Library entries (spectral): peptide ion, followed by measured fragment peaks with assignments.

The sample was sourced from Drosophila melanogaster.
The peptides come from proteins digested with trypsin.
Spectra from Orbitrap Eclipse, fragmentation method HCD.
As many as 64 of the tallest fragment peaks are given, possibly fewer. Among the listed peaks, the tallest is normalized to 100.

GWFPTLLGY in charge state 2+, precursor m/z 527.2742
mz:120.081 ab:33 "imm. F"
mz:129.102 ab:5
mz:130.065 ab:8
mz:132.081 ab:19
mz:133.086 ab:21
mz:136.075 ab:52 "imm. Y"
mz:159.092 ab:6 "imm. W"
mz:165.054 ab:33
mz:171.113 ab:13 "int(LG)"
mz:177.112 ab:6
mz:181.097 ab:20 "int(PT-H2O)"
mz:182.081 ab:100 "y(1)"
mz:187.086 ab:19
mz:187.144 ab:4 "int(TL-CO)"
mz:193.097 ab:51
mz:199.108 ab:13 "int(PT)"
mz:199.180 ab:6 "int(LL-CO)"
mz:215.139 ab:8 "int(TL)"
mz:216.113 ab:36 "a(2)"
mz:216.134 ab:4
mz:217.133 ab:4
mz:221.092 ab:4 "y(2)-H2O"
mz:227.175 ab:6 "int(LL)"
mz:227.200 ab:27
mz:238.118 ab:3
mz:239.102 ab:83 "y(2)"
mz:239.164 ab:5
mz:244.108 ab:89 "b(2)"
mz:244.122 ab:5
mz:294.181 ab:29 "int(PTL-H2O)"
mz:301.129 ab:3
mz:312.171 ab:5
mz:312.192 ab:35 "int(PTL)"
mz:328.165 ab:8 "int(FPT-H2O)"
mz:346.154 ab:5
mz:346.175 ab:8 "int(FPT)"
mz:351.203 ab:4
mz:352.186 ab:9 "y(3)"
mz:357.193 ab:5
mz:391.176 ab:9 "b(3)"
mz:397.281 ab:10
mz:425.276 ab:16 "int(PTLL)"
mz:441.249 ab:5
mz:454.303 ab:5
mz:459.260 ab:6 "int(FPTL)"
mz:464.286 ab:6
mz:470.276 ab:3
mz:482.297 ab:5 "int(PTLLG)"
mz:498.268 ab:3
mz:504.259 ab:7
mz:537.279 ab:4
mz:544.348 ab:9
mz:554.333 ab:3
mz:561.281 ab:3
mz:571.264 ab:4 "b(5)-H2O"
mz:572.343 ab:6
mz:663.370 ab:16 "y(6)"
mz:668.373 ab:6
mz:674.365 ab:9 "a(6)"
mz:684.348 ab:7 "b(6)-H2O"
mz:702.361 ab:8 "b(6)"
mz:787.449 ab:5 "a(7)"
mz:810.438 ab:6 "y(7)"
mz:815.444 ab:6 "b(7)"
Confidence in the match: 98%

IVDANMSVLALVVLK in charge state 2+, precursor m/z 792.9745
mz:133.043 ab:13
mz:136.075 ab:62
mz:143.118 ab:43
mz:147.113 ab:20 "y(1)"
mz:159.091 ab:26
mz:173.128 ab:22
mz:175.119 ab:24
mz:181.615 ab:12
mz:183.113 ab:29
mz:185.128 ab:23
mz:185.165 ab:100 "a(2)"
mz:187.107 ab:12
mz:197.128 ab:14
mz:200.139 ab:25
mz:201.123 ab:26
mz:213.160 ab:55 "b(2)"
mz:216.098 ab:15
mz:217.135 ab:16
mz:228.134 ab:21
mz:233.164 ab:13
mz:242.150 ab:20
mz:254.150 ab:15
mz:256.202 ab:35
mz:260.197 ab:20 "y(2)"
mz:272.161 ab:13
mz:284.197 ab:27 "int(VLA)"
mz:289.162 ab:19
mz:307.144 ab:15
mz:316.114 ab:14
mz:328.186 ab:27 "b(3)"
mz:359.205 ab:16
mz:359.265 ab:19 "y(3)"
mz:371.228 ab:12 "int(SVLA)"
mz:412.256 ab:19
mz:493.241 ab:16
mz:496.244 ab:19 "b(5)-NH3"
mz:533.313 ab:13
mz:559.323 ab:28
mz:586.332 ab:14
mz:628.414 ab:15
mz:642.454 ab:22 "y(6)"
mz:699.414 ab:15
mz:730.464 ab:13
mz:755.537 ab:23 "y(7)"
mz:762.350 ab:27
mz:800.458 ab:31
mz:833.390 ab:23
mz:854.605 ab:16 "y(8)"
mz:889.489 ab:18
mz:890.493 ab:22
mz:913.544 ab:34
mz:941.638 ab:55 "y(9)"
mz:961.485 ab:20
mz:1026.630 ab:16
mz:1060.562 ab:15
mz:1072.675 ab:23 "y(10)"
mz:1114.582 ab:13
mz:1124.588 ab:12
mz:1131.582 ab:17
mz:1173.694 ab:32
mz:1186.713 ab:18 "y(11)"
mz:1202.618 ab:16
mz:1301.747 ab:49
mz:1372.784 ab:56 "y(13)"
Confidence in the match: 99%